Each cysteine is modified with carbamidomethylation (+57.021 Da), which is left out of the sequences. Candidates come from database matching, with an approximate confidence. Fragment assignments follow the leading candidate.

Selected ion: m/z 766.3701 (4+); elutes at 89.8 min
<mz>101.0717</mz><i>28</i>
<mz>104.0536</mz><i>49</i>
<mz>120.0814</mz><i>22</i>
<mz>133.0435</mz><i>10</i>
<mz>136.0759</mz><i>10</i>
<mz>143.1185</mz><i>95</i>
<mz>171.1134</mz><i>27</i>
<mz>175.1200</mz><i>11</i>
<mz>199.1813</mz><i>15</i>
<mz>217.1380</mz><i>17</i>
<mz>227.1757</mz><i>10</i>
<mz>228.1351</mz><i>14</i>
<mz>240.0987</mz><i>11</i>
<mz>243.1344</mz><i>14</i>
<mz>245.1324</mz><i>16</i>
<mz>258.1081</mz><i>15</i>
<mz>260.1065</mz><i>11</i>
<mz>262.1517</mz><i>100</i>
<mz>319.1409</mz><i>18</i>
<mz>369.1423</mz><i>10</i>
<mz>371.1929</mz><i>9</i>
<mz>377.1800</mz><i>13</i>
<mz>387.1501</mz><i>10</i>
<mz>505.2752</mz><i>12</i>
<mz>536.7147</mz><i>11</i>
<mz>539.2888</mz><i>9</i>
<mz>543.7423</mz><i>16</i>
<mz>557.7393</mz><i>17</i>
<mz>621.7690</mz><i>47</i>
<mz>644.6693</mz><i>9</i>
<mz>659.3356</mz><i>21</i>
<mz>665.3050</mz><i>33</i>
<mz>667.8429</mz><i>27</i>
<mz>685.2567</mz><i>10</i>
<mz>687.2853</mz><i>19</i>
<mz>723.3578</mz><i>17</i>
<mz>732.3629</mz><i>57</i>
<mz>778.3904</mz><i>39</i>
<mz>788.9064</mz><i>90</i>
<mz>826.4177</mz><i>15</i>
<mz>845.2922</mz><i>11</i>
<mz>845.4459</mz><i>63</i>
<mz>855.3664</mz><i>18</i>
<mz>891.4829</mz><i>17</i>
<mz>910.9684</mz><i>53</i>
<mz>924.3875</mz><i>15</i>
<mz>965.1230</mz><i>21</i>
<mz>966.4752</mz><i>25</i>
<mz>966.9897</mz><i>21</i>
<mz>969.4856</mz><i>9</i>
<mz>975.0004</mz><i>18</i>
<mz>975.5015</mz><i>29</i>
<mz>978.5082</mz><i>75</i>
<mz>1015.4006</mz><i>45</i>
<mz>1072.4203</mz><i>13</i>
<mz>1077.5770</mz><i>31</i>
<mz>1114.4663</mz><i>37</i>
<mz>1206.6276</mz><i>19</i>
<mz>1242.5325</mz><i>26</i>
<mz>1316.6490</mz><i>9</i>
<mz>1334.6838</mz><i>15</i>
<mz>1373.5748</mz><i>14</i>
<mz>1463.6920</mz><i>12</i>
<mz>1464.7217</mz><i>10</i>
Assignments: 175.1200 = y1 +R; 262.1517 = y2 +S; 377.1800 = y3 +D; 505.2752 = y4 +K; 665.3050 = y5 +C; 778.3904 = y6 +L; 891.4829 = y7 +I; 978.5082 = y8 +S; 1077.5770 = y9 +V; 539.2888 = y9(2+); 1206.6276 = y10 +E; 1334.6838 = y11 +Q; 667.8429 = y11(2+); 732.3629 = y12(2+) +E; 788.9064 = y13(2+) +L; 845.4459 = y14(2+) +L; 910.9684 = y15(2+) +M; 975.0004 = y16(2+) +Q; 171.1134 = b2 +GI; 855.3664 = b8; 1015.4006 = b9 +C; 1114.4663 = b10 +V; 557.7393 = b10(2+); 1242.5325 = b11 +Q; 621.7690 = b11(2+); 1373.5748 = b12 +M; 687.2853 = b12(2+); 659.3356 = y11-NH3(2+); 723.3578 = y12-H2O(2+); 966.4752 = y16-NH3(2+); 143.1185 = a2; 199.1813 = int LL-CO; 217.1380 = int IM-CO; 227.1757 = int LL; 228.1351 = int VQ; 240.0987 = int EQ-H2O; 243.1344 = int LE; 245.1324 = int IM; 258.1081 = int EQ; 260.1065 = int CV; 369.1423 = int EQE-H2O; 371.1929 = int LEQ; 387.1501 = int EQE; 101.0717 = imm(Q); 104.0536 = imm(M); 133.0435 = imm(C(cam)); 975.5015 = y16(2+) isotope
Rank 1: GIMTGHEECVQMLLEQEVSILCKDSR (prob. 99%)
Precursor mass error: +5.6 ppm | Backbone bonds with an ion: 19 of 25 | Precursor neutral mass: 3061.451 Da | Order not shown by the fragments: G1-I2, M3-E8

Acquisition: Sampled organism(s): Homo sapiens. Experimental condition: extract: whole proteome; method: triplex SILAC (light/medium/heavy), basic reversed-phase fractionation, Q Exactive; silac mix: light DMSO, medium lenalidomide 1 uM, heavy lenalidomide 10 uM; fraction: 13. The proteins had been digested by trypsin. The method of fragmentation was HCD.